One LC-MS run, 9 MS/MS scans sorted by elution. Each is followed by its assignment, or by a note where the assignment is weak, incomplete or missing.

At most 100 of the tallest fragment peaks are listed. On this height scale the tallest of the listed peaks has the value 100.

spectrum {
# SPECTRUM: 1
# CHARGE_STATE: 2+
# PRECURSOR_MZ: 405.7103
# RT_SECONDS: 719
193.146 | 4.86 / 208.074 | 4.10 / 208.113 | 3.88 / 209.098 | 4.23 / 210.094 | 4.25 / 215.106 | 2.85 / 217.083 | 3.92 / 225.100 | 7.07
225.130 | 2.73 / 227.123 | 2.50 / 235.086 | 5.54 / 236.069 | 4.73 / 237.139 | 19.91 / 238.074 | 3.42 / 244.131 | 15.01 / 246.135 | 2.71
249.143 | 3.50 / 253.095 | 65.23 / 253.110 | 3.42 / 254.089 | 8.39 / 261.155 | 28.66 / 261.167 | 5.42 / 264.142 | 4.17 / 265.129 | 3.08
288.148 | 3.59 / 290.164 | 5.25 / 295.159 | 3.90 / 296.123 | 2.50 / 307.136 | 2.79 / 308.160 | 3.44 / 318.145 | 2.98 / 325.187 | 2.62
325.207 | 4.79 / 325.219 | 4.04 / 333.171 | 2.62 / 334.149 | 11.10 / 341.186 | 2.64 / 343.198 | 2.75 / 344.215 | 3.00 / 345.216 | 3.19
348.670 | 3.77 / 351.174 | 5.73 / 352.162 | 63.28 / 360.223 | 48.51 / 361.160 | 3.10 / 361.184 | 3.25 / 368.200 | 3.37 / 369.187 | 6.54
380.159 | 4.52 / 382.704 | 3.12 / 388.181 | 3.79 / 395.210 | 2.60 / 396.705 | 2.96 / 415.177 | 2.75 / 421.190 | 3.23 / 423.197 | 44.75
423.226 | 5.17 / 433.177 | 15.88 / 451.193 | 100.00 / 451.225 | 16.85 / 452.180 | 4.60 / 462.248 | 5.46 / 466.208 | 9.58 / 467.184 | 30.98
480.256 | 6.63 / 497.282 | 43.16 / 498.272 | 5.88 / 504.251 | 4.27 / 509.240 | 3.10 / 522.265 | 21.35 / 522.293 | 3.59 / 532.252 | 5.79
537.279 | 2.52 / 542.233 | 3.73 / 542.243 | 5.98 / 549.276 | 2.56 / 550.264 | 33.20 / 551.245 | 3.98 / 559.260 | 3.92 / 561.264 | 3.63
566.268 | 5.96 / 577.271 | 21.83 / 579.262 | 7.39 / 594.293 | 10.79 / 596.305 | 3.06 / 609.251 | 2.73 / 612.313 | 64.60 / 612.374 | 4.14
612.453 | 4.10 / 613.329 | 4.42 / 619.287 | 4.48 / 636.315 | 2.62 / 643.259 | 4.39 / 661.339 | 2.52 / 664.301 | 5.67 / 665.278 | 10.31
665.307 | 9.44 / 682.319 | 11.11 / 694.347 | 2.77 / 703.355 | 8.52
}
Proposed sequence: [Formyl]-AVDHVNK (85%)
Calculated mass: 809.4032 Da
Neutral mass: 809.406 Da
Order taken from the database: A1-V2
Annotated peaks: b4 451.193; y5 612.313; internal VDH 352.162; y3 360.223; a4 423.197; y4 497.282; b5 550.264; y2 261.155; a5 522.265; b4-18 433.177; y2-17 244.131; y5-18 594.293; y4-17 480.256; b5-18 532.252; b6 664.301; y4^2+ 249.143; prec-18^2+ 396.705; y6-17 694.347; y3-17 343.198; b3-18 296.123

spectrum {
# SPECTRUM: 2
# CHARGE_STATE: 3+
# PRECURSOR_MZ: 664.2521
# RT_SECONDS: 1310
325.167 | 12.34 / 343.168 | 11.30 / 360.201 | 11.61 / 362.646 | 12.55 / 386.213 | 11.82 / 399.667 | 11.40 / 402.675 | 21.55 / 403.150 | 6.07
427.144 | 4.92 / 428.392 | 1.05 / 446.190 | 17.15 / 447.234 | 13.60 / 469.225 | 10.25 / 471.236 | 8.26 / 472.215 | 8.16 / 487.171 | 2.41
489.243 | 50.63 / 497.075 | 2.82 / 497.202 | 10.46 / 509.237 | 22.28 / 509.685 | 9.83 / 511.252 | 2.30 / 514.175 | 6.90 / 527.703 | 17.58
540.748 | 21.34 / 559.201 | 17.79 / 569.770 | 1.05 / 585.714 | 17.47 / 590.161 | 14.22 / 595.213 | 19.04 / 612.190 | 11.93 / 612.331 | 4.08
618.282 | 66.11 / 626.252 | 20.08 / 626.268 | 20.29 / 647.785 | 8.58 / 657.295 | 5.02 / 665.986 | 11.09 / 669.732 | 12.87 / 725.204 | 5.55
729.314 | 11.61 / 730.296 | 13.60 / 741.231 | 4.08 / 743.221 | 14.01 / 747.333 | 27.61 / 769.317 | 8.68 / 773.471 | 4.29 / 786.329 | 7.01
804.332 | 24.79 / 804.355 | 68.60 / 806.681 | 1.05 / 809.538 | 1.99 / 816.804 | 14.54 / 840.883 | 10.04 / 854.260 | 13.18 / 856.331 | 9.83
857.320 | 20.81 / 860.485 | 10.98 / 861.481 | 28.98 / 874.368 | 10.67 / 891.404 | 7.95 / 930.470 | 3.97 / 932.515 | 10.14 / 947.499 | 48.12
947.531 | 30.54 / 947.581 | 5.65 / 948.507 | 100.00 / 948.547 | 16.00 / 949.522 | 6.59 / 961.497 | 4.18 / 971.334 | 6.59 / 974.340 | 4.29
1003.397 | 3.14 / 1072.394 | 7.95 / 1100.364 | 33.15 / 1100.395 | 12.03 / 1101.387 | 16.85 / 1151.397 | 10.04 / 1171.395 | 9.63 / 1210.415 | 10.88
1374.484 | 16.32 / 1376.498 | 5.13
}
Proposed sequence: no peptide assigned
Neutral mass: 1989.734 Da

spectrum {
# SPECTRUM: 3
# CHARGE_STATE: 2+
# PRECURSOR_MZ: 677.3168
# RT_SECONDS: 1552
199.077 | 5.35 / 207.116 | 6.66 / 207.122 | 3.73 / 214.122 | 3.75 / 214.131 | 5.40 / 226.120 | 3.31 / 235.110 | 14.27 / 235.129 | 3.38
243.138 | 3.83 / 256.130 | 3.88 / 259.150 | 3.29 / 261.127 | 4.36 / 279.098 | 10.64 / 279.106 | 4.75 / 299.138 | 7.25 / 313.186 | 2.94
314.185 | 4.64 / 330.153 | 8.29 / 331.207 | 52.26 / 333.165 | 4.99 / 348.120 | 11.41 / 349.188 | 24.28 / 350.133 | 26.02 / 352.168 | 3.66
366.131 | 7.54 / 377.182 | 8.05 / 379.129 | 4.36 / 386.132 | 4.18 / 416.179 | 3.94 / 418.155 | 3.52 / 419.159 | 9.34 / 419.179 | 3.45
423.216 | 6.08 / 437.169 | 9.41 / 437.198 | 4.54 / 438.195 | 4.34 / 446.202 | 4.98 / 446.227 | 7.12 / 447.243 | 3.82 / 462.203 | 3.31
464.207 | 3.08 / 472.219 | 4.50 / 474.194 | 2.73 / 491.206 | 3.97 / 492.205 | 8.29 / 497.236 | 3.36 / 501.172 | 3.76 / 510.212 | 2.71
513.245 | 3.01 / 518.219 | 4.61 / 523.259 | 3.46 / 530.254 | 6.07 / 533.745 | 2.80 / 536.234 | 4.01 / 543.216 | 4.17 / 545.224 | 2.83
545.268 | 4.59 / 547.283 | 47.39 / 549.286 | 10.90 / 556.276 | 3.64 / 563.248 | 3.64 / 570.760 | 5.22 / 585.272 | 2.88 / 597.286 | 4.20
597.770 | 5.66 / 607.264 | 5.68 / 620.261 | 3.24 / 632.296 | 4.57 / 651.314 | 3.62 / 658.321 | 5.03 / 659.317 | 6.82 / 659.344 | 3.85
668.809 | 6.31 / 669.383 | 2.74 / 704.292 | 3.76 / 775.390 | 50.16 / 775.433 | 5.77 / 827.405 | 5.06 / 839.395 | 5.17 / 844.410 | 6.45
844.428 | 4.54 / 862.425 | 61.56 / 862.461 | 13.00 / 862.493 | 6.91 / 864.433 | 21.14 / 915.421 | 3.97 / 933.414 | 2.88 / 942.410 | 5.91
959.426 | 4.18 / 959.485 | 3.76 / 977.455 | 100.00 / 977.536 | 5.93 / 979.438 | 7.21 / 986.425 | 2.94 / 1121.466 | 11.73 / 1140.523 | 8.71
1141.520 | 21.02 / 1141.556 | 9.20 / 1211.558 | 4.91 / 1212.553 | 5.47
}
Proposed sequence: no peptide assigned
Neutral mass: 1352.619 Da

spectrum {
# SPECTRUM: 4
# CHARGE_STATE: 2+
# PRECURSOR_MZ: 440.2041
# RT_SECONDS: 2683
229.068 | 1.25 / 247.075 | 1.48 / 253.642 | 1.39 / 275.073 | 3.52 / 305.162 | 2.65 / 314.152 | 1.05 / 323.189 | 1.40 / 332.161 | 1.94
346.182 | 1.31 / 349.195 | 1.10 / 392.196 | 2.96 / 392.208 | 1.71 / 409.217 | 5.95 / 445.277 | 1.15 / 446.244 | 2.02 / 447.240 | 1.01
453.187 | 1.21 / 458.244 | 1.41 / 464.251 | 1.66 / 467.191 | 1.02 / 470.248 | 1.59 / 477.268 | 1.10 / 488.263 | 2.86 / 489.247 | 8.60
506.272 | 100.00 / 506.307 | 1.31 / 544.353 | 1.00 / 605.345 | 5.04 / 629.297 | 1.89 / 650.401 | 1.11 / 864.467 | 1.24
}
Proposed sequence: [Formyl]-DMVPSFR (90%)
Calculated mass: 878.3956 Da
Neutral mass: 878.394 Da
Order taken from the database: D1-M2, S5-R7
Annotated peaks: y4 506.272; y4-17 489.247; y3 409.217; y5 605.345; b2 275.073; y3-17 392.196; y4-18 488.263; y2-17 305.162; internal PSF 332.161; a2 247.075; y4^2+ 253.642; b4-18 453.187; internal PSF-18 314.152

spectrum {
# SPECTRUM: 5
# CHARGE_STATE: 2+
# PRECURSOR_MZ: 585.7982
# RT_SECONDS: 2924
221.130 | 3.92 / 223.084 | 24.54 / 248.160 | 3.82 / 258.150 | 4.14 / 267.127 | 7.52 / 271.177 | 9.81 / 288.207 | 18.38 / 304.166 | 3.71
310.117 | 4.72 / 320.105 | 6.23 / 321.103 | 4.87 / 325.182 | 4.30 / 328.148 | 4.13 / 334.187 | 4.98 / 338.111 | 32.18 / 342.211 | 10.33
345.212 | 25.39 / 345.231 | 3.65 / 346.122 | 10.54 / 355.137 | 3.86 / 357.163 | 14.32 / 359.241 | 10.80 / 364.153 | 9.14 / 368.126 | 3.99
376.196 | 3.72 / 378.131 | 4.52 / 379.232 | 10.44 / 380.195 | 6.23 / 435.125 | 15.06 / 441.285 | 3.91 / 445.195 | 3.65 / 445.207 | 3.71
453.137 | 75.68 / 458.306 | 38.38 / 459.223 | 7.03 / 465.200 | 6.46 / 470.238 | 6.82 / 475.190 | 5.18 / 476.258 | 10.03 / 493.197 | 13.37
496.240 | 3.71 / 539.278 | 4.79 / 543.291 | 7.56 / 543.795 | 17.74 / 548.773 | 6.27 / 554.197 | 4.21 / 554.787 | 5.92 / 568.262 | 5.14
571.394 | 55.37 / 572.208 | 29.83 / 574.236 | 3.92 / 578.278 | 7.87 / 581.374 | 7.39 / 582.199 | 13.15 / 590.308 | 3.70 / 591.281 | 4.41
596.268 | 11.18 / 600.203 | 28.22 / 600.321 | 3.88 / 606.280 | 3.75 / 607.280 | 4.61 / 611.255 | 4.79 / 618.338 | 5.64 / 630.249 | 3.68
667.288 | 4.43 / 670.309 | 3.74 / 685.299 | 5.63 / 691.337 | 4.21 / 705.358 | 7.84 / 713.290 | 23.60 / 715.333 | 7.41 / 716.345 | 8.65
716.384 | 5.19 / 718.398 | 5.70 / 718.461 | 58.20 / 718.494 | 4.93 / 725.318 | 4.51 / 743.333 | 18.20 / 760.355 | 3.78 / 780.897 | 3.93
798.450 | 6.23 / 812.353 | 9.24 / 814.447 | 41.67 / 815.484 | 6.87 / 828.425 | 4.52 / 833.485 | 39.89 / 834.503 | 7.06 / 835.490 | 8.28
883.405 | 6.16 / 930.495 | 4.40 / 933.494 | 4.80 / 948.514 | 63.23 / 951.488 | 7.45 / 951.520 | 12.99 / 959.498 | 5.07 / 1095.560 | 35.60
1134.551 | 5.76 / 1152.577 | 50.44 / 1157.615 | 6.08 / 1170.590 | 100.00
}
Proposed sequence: [Formyl]-GHDDFIVALR (85%)
Calculated mass: 1169.5829 Da
Neutral mass: 1169.582 Da
Order taken from the database: L9-R10
Annotated peaks: prec 1170.590; b4 453.137; y8 948.514; y6 718.461; y5 571.394; y7 833.485; y4 458.306; b3 338.111; a5 572.208; b5 600.203; b2 223.084; b6 713.290; y2 288.207; b4-18 435.125; b5-18 582.199; y3 359.241; y3-17 342.211; y2-17 271.177; b7 812.353; y9^2+ 543.291; y7-18 815.484; b3-18 320.105; b8 883.405; a6 685.299; a3 310.117; internal DDF 378.131; y8-18 930.495; y4-17 441.285

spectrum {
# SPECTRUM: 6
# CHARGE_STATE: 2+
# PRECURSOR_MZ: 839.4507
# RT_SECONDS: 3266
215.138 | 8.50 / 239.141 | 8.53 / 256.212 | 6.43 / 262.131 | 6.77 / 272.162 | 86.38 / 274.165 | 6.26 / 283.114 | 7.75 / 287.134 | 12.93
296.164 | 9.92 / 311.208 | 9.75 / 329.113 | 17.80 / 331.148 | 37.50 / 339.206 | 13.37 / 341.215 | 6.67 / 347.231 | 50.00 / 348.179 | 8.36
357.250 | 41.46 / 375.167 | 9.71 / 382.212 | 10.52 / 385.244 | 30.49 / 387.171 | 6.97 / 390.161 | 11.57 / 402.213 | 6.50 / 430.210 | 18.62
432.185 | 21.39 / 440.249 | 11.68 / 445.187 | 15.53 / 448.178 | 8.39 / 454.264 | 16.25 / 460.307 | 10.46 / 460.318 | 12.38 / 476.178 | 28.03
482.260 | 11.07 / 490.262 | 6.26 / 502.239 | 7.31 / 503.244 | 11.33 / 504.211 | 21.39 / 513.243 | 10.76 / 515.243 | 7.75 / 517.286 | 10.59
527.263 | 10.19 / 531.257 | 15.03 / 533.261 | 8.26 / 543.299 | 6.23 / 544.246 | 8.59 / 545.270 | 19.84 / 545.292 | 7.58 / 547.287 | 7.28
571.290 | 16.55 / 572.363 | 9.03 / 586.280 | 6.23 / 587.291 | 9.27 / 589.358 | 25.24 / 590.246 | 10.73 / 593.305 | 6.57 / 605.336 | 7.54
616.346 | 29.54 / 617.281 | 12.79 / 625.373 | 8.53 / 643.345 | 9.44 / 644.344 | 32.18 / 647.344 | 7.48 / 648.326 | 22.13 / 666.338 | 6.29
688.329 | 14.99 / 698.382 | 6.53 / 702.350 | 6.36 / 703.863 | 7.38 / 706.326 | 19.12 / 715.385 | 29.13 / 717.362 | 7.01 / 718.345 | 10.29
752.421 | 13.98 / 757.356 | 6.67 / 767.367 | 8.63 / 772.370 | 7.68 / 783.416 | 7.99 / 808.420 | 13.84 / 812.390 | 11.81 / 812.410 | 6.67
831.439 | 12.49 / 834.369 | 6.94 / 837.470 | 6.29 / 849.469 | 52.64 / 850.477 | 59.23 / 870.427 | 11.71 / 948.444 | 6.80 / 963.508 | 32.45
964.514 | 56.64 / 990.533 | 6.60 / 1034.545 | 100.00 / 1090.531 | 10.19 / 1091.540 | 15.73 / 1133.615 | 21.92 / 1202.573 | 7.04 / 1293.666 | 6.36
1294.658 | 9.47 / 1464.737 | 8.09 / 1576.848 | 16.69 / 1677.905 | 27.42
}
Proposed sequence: no reliable match
Neutral mass: 1676.887 Da

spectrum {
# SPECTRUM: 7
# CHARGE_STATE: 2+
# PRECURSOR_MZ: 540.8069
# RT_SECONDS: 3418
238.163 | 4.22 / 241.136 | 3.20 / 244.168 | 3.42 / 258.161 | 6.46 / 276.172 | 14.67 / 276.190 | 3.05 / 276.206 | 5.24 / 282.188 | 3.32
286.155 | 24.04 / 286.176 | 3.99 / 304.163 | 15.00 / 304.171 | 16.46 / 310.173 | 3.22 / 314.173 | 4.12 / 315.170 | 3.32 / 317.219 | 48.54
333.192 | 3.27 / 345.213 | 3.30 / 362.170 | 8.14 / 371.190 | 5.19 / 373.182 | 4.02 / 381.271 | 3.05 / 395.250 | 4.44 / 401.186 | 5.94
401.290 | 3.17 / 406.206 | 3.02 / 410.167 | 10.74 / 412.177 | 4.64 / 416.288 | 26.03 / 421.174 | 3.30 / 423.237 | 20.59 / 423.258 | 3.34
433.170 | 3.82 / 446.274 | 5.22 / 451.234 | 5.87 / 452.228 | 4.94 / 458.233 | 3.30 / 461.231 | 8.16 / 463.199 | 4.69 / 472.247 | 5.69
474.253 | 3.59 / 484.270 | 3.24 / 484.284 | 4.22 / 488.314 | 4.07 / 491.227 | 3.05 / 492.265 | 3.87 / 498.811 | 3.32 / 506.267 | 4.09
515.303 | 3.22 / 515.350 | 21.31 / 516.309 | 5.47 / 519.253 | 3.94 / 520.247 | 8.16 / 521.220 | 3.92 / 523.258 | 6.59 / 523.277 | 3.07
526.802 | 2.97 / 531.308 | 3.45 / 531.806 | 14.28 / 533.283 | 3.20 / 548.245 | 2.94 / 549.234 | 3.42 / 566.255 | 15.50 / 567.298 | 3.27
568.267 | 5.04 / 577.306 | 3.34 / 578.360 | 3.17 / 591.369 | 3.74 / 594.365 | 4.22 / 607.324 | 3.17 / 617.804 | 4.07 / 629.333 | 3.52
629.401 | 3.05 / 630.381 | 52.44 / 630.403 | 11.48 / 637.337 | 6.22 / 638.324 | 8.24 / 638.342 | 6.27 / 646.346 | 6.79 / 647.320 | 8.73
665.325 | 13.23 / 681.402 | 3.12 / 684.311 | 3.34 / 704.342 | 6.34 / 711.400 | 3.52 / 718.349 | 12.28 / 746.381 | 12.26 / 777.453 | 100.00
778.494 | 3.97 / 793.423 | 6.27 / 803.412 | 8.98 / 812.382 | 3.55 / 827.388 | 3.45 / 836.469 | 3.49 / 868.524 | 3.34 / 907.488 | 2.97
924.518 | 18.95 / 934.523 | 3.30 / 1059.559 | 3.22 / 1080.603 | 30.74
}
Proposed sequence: K[Formyl]FFDVVGLK (60%); [Formyl]-KFFDVVGLK (30%)
The fragments leave the site open.
Neutral mass: 1079.599 Da
Annotated peaks, assuming the first: y7 777.453; y6 630.381; y3 317.219; prec 1080.603; y4 416.288; b2-18 286.155; y5 515.350; a3 423.237; y8 924.518; b4 566.255; b2 304.163; a2 276.172; prec-18^2+ 531.806; b5 665.325; b6-18 746.381; b7-18 803.412; b5-18 647.320; internal FDV 362.170; a5 637.337; b3 451.234; internal DVVG 371.190; internal DVV 314.173; b4-17 549.234; y8-17 907.488; b4-18 548.245

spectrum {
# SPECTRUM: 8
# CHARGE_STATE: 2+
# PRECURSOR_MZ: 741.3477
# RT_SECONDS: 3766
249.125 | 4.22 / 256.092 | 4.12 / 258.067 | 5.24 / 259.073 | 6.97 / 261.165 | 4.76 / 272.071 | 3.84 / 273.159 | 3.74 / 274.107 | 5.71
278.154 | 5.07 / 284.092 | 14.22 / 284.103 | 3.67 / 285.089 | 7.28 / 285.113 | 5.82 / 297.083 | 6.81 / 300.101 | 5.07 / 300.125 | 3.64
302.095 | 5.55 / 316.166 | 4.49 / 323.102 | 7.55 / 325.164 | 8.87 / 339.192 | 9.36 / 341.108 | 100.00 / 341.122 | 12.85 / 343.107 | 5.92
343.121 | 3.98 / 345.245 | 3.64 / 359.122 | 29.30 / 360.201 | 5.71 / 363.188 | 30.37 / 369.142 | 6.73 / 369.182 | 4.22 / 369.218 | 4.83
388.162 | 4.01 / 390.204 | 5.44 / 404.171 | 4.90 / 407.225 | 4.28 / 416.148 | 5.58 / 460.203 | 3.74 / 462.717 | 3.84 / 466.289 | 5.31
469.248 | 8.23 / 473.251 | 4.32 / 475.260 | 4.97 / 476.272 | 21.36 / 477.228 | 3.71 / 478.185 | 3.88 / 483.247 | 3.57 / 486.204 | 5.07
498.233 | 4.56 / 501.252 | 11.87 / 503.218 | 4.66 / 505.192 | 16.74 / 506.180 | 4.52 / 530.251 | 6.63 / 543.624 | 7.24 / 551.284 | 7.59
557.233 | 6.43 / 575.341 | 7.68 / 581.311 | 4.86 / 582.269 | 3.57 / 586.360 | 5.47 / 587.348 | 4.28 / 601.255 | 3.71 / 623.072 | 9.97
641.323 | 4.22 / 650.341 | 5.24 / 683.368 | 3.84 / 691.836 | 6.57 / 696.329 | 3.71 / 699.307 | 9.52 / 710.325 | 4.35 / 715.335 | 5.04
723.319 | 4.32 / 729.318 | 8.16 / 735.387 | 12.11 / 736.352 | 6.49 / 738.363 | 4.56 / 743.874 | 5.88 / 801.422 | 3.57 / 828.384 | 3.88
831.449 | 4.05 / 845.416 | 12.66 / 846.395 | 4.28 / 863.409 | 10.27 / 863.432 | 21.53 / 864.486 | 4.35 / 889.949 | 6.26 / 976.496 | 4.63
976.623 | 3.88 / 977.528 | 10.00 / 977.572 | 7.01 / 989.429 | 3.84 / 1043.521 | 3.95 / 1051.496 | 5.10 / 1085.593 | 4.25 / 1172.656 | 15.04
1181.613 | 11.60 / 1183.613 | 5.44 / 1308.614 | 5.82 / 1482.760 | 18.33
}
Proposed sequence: [Formyl]-DGTGFLQC[Carbamidomethyl]VLTDK (90%)
Calculated mass: 1480.6868 Da
Neutral mass: 1480.681 Da
Order taken from the database: D1-G2, Q7-C8, T11-K13
Annotated peaks: b4-18 341.108; y3 363.188; b4 359.122; y7 863.432; y4 476.272; b3-18 284.092; y7-18 845.416; internal LQC[Carbamidomethyl]V 501.252; b7-18 729.318; y5 575.341; a3 274.107; b3 302.095; y8 976.496; b5 506.180; y7-17 846.395; y11^2+ 641.323; internal QC[Carbamidomethyl]V 388.162; b6-18 601.255

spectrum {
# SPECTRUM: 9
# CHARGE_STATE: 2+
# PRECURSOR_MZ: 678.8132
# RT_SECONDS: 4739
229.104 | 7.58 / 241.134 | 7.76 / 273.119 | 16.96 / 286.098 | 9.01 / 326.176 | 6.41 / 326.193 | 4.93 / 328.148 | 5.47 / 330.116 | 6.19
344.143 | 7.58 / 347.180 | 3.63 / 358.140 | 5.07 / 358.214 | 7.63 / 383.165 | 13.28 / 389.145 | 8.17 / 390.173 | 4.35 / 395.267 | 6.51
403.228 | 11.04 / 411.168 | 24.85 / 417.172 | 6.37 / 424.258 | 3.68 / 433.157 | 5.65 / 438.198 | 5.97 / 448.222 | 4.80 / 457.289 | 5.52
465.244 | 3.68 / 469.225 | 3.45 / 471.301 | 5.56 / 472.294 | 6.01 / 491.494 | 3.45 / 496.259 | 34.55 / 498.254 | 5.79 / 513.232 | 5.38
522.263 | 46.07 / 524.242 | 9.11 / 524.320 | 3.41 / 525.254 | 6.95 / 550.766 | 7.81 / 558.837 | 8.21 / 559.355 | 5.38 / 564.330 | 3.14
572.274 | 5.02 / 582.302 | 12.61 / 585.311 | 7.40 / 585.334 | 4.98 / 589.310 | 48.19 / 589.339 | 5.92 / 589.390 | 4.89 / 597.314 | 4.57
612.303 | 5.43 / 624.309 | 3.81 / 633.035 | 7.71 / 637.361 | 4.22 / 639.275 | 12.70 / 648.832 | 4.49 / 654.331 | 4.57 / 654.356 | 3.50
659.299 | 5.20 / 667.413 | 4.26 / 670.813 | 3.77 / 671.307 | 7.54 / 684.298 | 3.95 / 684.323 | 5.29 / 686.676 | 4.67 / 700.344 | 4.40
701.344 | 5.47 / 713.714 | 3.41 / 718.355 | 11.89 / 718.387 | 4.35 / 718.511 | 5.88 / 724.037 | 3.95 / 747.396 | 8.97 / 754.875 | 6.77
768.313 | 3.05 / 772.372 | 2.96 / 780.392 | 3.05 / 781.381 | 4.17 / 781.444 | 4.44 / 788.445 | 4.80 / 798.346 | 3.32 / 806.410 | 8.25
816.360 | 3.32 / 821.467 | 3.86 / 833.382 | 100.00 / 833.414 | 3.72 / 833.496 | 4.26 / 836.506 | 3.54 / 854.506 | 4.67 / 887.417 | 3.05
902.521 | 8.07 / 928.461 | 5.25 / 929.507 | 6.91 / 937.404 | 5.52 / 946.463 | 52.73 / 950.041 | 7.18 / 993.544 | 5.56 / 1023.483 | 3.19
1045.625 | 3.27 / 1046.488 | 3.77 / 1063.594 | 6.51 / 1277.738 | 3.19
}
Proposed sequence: C[Pyro-carbamidomethyl]LGPLDEWLDR (70%)
Neutral mass: 1355.612 Da
Annotated peaks: y6 833.382; y7 946.463; y4 589.310; y8^2+ 522.263; b4 411.168; y2-17 273.119; b6 639.275; y5 718.355; y3 403.228; y9^2+ 550.766; a2 229.104; y7-18 928.461; y4-17 572.274; y5-18 700.344; y6-17 816.360; b7 768.313

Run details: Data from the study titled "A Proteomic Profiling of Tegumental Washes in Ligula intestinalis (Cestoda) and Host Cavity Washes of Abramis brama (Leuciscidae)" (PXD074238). The study characterises the host–parasite interface between Ligula intestinalis plerocercoids and their fish host, the common bream. Proteomes of tegumental washes from the parasite surface and of body cavity washes from infected and uninfected bream were compared, with each sample run in duplicate. The enzyme used for digestion was trypsin. Mass spectrometer: timsTOF Pro.